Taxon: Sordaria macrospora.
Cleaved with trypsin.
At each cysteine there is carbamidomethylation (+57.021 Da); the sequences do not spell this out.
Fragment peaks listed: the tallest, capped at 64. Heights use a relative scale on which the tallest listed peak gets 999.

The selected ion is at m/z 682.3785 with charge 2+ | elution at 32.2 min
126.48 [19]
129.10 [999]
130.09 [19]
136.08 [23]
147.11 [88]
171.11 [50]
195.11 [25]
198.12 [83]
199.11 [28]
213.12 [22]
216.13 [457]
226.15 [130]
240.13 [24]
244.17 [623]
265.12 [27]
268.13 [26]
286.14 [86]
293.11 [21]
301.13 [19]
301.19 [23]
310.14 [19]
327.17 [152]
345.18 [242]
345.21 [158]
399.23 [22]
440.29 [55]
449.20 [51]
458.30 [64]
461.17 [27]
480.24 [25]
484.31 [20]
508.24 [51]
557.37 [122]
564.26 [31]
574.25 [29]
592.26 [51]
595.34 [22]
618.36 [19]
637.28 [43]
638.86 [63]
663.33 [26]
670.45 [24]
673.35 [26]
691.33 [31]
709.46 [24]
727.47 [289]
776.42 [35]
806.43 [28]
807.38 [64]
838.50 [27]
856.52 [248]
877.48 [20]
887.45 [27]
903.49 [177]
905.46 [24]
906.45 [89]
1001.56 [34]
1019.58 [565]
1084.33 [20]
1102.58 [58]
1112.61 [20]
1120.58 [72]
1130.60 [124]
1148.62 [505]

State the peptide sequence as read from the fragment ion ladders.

Taking the precursor at m/z 682.3785 with its charge of 2+, we get a neutral mass of 1362.742 Da.

y series (read from the C-terminus; start 19.018, water plus a proton):
y1 147.11: +128.09 = K
y2 244.17: +97.06 = P
y3 345.21: +101.04 = T
y4 458.30: +113.09 = L/I
y5 557.37: +99.07 = V
y6 670.45: +113.08 = L/I
y7 727.47: +57.02 = G
y8 856.52: +129.05 = E
y9 1019.58: +163.06 = Y
y10 1148.62: +129.04 = E
Remaining mass between the last y ion and MH+: 215.13 = tentatively K + S, order unknown

b series, N-terminal residue first, counted from a proton (1.007):
b2 216.13: +215.12 = tentatively K + S, order unknown
b3 345.18: +129.05 = E
b4 508.24: +163.06 = Y
b5 637.28: +129.04 = E
b7 807.38: +170.10 = tentatively A + V, or G + L/I, order unknown
b8 906.45: +99.07 = V
b10 1120.58: +214.13 = tentatively L/I + T, order unknown
End of the b ladder to MH+ - H2O: 225.16 = tentatively K + P, order unknown

Putting the steps together: <gap 215.12>EYEGLVLTPK. This is not a full sequence. Mass does not tell L from I, so L stands for either.

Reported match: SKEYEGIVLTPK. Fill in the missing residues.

- SK: calculated 215.127, observed 215.12
Its calculated mass is 1362.739 Da, and the precursor gives 1362.742.

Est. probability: 99%
Peaks accounted for:
129.10 → y1-H2O
130.09 → y1-NH3
136.08 → Y immonium
147.11 → y1
171.11 → GI internal
198.12 → b2-H2O
199.11 → b2-NH3
216.13 → b2
226.15 → y2-H2O
244.17 → y2
265.12 → EY-CO internal
293.11 → EY internal
327.17 → b3-H2O
345.18 → b3
345.21 → y3
399.23 → EGIV internal
440.29 → y4-H2O
458.30 → y4
480.24 → a4
508.24 → b4
557.37 → y5
637.28 → b5
638.86 → y11++
670.45 → y6
709.46 → y7-H2O
727.47 → y7
807.38 → b7
838.50 → y8-H2O
856.52 → y8
906.45 → b8
1001.56 → y9-H2O
1019.58 → y9
1102.58 → b10-H2O
1120.58 → b10
1130.60 → y10-H2O
1148.62 → y10